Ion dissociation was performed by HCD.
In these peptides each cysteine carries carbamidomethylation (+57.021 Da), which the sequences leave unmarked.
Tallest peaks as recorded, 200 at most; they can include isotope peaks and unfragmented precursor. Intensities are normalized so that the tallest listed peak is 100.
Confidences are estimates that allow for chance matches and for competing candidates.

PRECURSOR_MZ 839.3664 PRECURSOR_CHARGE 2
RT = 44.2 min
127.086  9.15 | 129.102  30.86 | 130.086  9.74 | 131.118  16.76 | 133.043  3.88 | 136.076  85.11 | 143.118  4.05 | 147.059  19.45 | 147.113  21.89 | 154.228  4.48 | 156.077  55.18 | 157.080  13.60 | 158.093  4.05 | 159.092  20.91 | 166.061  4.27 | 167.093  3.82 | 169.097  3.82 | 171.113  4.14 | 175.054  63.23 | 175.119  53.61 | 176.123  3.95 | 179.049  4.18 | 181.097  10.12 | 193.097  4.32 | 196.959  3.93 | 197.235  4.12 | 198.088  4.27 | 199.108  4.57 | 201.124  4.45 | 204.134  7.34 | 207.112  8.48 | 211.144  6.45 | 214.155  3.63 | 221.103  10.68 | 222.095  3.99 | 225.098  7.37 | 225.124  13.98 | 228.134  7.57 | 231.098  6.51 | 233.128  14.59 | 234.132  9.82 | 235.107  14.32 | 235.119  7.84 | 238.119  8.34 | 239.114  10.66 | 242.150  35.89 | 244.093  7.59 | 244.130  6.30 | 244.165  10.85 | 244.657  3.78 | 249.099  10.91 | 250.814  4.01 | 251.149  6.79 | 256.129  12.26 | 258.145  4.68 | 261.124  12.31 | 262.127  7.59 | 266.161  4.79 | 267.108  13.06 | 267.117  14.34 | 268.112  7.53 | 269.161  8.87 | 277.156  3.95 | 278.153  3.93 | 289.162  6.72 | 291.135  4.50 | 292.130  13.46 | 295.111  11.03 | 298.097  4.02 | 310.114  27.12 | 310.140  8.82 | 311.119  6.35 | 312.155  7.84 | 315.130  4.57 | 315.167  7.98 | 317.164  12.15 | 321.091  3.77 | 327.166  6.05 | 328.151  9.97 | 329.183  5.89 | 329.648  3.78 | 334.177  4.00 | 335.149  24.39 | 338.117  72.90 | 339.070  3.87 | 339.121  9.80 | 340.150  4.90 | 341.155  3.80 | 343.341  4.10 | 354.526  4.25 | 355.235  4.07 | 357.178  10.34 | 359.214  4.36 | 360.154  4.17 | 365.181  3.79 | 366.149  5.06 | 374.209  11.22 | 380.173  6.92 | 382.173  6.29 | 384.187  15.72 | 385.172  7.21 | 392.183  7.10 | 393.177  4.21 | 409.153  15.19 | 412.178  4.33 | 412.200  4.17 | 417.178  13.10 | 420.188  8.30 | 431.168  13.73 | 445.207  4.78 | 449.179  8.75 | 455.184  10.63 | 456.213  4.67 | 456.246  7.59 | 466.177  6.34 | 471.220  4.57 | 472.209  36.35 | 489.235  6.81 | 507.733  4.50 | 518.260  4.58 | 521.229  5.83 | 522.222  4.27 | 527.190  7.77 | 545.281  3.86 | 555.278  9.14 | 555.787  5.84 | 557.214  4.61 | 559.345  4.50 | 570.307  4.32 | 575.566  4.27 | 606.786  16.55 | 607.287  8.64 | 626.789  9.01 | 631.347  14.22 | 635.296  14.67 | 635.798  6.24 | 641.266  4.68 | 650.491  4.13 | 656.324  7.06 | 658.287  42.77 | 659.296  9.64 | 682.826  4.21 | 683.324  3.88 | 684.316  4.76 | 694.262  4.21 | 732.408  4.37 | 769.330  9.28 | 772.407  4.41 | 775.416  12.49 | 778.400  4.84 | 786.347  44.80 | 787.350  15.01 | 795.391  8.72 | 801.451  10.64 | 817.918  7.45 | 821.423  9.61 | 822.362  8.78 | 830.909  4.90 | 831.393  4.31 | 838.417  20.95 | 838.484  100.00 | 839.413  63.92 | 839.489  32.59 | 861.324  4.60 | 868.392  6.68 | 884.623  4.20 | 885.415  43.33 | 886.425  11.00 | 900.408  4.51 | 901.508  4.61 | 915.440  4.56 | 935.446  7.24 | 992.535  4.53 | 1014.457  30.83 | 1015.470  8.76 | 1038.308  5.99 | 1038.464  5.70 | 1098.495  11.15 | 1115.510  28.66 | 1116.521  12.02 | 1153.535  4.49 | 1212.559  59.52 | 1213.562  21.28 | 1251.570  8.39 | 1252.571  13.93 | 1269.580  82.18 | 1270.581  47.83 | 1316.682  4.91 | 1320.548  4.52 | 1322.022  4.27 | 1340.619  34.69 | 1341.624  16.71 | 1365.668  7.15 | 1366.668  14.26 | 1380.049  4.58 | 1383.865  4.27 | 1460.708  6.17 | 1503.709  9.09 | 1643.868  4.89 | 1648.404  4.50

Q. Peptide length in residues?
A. Length: 13 residues.

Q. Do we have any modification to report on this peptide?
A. Yes, the following: carbamylation on the N-terminus.

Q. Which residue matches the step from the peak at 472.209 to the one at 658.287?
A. With a residue mass of 186.079, tryptophan (W) matches the gap of 186.078.

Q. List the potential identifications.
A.
1. [+43.0058]-MYAGPTEVQWHCR, 99%

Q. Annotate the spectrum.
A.
* 133.043 = imm. C(cam)
* 136.076 = imm. Y
* 147.059 = a1
* 158.093 = y1-NH3
* 159.092 = imm. W
* 171.113 = int. PT-CO
* 175.054 = b1
* 175.119 = y1
* 176.123 = y1 13C
* 181.097 = int. PT-H2O
* 199.108 = int. PT
* 207.112 = int. YA-CO
* 228.134 = int. VQ
* 231.098 = int. TE
* 235.107 = int. YA
* 238.119 = int. GPT-H2O
* 256.129 = int. GPT
* 292.130 = int. YAG
* 298.097 = int. HC
* 310.140 = int. PTE-H2O
* 327.166 = int. AGPT
* 328.151 = int. PTE
* 335.149 = y2
* 338.117 = b2
* 339.121 = b2 13C
* 357.178 = int. EVQ
* 385.172 = int. GPTE
* 409.153 = b3
* 455.184 = y3-NH3
* 466.177 = b4
* 472.209 = y3
* 507.733 = y7^2
* 555.278 = int. PTEVQ
* 606.786 = y9^2
* 607.287 = y9^2 13C
* 635.296 = y10^2
* 635.798 = y10^2 13C
* 641.266 = y4-NH3
* 658.287 = y4
* 659.296 = y4 13C
* 786.347 = y5
* 787.350 = y5 13C
* 868.392 = y6-NH3
* 885.415 = y6
* 886.425 = y6 13C
* 1014.457 = y7
* 1115.510 = y8
* 1116.521 = y8 13C
* 1212.559 = y9
* 1213.562 = y9 13C
* 1251.570 = y10-H2O
* 1269.580 = y10
* 1270.581 = y10 13C
* 1340.619 = y11
* 1341.624 = y11 13C

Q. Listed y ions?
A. y1, y2, y3, y4, y5, y6, y7, y8, y9, y10 and y11.

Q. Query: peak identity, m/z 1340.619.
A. Peak m/z 1340.619 -> y11: the last 11 residues (AGPTEVQWHCR), charge 1+.

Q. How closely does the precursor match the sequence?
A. Expected m/z 839.3667; deviation -0.3 ppm.